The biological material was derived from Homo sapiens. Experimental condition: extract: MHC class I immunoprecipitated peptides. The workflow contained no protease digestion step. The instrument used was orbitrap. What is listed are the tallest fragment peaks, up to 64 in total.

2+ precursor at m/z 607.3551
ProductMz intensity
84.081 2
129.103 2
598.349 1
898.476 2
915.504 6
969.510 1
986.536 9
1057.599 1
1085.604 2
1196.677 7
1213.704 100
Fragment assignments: [(915.504, "y8"), (986.536, "y9 +A"), (1085.604, "y10 +V"), (898.476, "y8-NH3"), (969.510, "y9-NH3"), (598.349, "p-H2O++"), (1213.704, "p"), (84.081, "Imm-K-NH3")]
Peptide call: KVAPSELARSR (very likely)
PTMs: none; Calculated monoisotopic mass: 1212.6939 Da; Matched intensity: 92%; Bonds covered: 3 of 10; Neutral mass: 1212.696 Da